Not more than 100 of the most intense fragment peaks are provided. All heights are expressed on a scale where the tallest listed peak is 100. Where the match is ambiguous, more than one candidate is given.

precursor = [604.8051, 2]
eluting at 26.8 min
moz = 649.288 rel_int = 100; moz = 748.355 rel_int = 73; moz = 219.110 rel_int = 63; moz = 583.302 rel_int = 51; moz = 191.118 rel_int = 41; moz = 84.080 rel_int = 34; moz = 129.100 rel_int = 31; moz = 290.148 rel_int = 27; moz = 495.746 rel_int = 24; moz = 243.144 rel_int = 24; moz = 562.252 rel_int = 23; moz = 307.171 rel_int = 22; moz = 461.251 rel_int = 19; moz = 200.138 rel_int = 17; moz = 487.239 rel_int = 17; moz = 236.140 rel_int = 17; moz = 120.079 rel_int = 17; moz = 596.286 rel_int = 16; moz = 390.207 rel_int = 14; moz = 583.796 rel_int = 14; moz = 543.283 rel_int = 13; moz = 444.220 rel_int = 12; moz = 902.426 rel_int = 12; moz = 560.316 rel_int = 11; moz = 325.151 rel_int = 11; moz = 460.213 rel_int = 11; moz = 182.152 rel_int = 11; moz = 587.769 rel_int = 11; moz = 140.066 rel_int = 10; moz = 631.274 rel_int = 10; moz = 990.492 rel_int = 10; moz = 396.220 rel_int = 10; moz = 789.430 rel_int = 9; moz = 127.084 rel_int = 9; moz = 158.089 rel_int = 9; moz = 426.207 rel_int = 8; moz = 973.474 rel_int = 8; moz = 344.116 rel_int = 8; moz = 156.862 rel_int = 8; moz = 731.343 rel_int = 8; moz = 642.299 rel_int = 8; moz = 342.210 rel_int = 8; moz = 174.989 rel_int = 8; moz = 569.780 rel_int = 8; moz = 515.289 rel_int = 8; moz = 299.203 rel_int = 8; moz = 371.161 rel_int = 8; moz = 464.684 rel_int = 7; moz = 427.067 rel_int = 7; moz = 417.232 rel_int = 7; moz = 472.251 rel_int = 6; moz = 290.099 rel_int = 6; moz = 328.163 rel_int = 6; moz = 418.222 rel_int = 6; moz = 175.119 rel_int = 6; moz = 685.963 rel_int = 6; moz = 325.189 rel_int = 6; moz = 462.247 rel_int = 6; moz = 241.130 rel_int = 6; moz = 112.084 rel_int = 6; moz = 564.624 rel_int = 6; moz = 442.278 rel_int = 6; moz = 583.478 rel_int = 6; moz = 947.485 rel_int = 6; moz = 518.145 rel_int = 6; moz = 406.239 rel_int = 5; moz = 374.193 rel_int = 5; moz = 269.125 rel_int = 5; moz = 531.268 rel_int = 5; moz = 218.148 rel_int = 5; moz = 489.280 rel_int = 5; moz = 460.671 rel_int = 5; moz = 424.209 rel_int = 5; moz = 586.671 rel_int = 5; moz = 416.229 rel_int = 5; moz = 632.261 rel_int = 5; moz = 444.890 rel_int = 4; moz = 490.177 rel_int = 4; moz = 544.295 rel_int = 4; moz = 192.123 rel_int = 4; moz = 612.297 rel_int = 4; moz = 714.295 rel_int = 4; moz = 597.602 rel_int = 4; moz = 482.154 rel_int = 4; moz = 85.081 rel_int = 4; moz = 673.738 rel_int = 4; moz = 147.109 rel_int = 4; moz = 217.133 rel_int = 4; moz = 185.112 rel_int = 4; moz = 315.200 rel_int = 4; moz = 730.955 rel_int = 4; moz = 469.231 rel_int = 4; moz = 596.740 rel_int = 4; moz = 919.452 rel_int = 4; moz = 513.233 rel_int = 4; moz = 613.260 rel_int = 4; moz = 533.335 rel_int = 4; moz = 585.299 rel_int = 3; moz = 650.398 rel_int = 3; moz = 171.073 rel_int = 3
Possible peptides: {"AFAK(+43.01)VSGDTNR": "probable"}
Mods: carbamylation on K4 | Elemental formula: C50H81N17O18 | Mass error: +0.9 ppm | Explained intensity: 51% | Backbone bonds with an ion: 7 of 10 | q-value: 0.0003 | Measured neutral mass: 1207.596 Da
Fragment assignments:
- 120.079: imm F
- 158.089: y1-NH3
- 175.119: y1
- 191.118: a2
- 192.123: a2 M+1
- 219.110: b2
- 243.144: internal AK(+43.01)
- 290.148: b3
- 325.151: y6++
- 342.210: internal AK(+43.01)V
- 390.207: y3
- 444.220: b4-NH3
- 461.251: b4
- 487.239: y9-NH3++
- 489.280: internal FAK(+43.01)V
- 495.746: y9++
- 543.283: b5-NH3
- 560.316: b5
- 562.252: y5
- 596.286: precursor-NH3++
- 631.274: y6-H2O
- 632.261: y6-NH3
- 649.288: y6
- 748.355: y7
- 902.426: b9-H2O
- 919.452: y8
- 973.474: y9-NH3
- 990.492: y9

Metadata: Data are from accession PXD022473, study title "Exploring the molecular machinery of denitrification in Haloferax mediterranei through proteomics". The biological source of the sample is Haloferax mediterranei ATCC 33500. Sample details: strain: R-4 (ATCC 33500); material: membrane fraction (detergent micelles); genotype: wild type; treatment: anaerobic with 50 mM nitrate (denitrifying); time: 6 days anaerobic incubation; medium: 20% salt water with 0.5% yeast extract; extract: Triton X-100 solubilised membrane proteins; method: reversed-phase peptide LC, positive ESI QTOF, Auto MS/MS. The proteins had been digested by trypsin. The data were collected using CID fragmentation.